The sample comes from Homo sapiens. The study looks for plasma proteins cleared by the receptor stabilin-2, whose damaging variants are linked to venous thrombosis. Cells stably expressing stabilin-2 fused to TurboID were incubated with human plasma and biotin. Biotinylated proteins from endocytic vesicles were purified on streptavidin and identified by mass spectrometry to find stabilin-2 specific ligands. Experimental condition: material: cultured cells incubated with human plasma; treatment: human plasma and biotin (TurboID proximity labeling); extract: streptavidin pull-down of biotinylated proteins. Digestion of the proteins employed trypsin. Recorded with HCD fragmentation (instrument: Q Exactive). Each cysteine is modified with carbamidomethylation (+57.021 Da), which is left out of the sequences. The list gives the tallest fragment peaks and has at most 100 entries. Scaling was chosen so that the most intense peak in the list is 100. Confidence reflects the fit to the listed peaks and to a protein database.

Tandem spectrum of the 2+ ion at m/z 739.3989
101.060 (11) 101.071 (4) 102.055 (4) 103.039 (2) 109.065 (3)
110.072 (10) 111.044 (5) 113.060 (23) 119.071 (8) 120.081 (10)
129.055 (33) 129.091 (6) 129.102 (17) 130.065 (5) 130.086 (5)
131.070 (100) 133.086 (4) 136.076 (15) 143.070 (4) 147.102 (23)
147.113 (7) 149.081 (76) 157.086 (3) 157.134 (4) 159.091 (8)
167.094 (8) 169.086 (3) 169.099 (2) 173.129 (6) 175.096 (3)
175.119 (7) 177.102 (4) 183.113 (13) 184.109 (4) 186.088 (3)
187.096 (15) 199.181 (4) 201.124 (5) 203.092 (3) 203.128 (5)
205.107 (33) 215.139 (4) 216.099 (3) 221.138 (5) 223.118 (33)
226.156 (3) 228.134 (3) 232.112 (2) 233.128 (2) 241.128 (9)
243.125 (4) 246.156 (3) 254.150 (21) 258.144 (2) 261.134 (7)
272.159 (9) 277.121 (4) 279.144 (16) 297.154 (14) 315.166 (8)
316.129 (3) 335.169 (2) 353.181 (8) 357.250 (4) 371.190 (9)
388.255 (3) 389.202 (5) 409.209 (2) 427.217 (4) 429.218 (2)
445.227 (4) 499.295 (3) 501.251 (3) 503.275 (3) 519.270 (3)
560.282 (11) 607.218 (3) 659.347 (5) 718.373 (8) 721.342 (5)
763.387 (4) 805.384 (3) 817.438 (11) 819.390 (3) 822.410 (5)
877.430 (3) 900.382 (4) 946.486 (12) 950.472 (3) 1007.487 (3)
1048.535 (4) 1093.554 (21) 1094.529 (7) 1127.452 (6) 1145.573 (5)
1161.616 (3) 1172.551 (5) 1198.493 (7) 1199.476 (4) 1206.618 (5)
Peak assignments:
- 147.113: y1 +K
- 388.255: y3 +LQ
- 503.275: y4 +D
- 718.373: y6 +NT
- 817.438: y7 +V
- 946.486: y8 +E
- 1093.554: y9 +F
- 1206.618: y10 +I
- 201.124: b2 +LS
- 272.159: b3 +A
- 129.102: y1-H2O
- 130.086: y1-NH3
- 258.144: y2-NH3
- 183.113: b2-H2O
- 254.150: b3-H2O
- 173.129: a2
- 101.071: Q immonium
- 102.055: E immonium
- 120.081: F immonium
Rank 1: LSAIFEVNTDLQK - 99%
Chemical formula: C66H108N16O22 | Precursor error: +0.6 ppm | Intensity explained: 19% | Bonds covered: 9 of 12 | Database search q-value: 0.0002 | Taxon: Homo sapiens | Order not fixed by the main ion series: L1-S2, N8-T9, L11-Q12